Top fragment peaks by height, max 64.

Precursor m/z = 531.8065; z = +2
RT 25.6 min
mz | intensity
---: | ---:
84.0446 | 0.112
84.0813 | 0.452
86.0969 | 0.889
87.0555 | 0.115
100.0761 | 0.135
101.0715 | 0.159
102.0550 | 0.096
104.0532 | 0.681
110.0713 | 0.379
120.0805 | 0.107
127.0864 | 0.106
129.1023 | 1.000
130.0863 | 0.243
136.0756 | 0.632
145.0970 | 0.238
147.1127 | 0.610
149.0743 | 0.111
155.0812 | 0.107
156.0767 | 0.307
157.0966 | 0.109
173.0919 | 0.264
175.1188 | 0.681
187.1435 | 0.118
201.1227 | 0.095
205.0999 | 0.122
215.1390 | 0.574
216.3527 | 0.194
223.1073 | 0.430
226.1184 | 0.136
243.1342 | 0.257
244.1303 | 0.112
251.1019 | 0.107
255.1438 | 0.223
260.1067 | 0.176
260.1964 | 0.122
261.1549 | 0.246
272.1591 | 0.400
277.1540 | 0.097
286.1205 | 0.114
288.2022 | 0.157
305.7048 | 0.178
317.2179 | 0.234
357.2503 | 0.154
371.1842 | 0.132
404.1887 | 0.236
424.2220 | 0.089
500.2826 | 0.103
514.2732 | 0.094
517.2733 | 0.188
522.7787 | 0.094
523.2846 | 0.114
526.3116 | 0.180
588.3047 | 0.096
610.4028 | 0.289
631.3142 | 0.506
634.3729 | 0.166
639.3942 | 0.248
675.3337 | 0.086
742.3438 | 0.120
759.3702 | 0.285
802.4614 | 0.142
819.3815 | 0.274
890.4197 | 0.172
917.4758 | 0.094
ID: RIAANIYNK
Confidence: confident
Modified residues: none | Formula: C47H79N15O13 | Precursor error: +0.3 ppm | Matched intensity: 34% | Backbone bonds with an ion: 4 of 8 | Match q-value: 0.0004 | Protein's organism: Mus musculus | Residues the ladder does not order: R1-N5
Fragment annotation: 84.08 = immonium K-NH3; 86.10 = immonium L/I; 87.06 = immonium N; 129.10 = y1-H2O+; 130.09 = y1-NH3+; 136.08 = immonium Y; 147.11 = y1+; 244.13 = y2-NH3+; 255.14 = b5-NH3++; 261.15 = y2+; 424.22 = y3+; 523.28 = p-NH3++; 526.31 = b5+; 639.39 = b6+; 802.46 = b7+
Probably mixed in: ATMQNLNDR (2+, m/z 531.75): 173.09 = b2+; 175.12 = y1+; 404.19 = y3+; 517.27 = y4+; 631.31 = y5+; 890.42 = y7+

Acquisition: The sample was obtained from Mus musculus. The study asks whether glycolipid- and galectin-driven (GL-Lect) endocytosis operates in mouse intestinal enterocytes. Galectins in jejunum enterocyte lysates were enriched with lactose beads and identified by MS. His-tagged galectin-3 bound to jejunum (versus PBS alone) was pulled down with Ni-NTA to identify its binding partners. Jejunum enterocyte lysates (Triton X-100/NP40); lactose-agarose pull-down with on-bead trypsin/LysC digestion, or Gal3-His Ni-NTA pull-down, SDS-PAGE band, in-gel digestion, StageTip desalting; nanoLC-MS/MS on Q Exactive HF-X or Orbitrap Fusion. Conditions of this sample: strain: C57BL/6; material: jejunum enterocytes. The sample was digested using trypsin. Method used for fragmentation: HCD.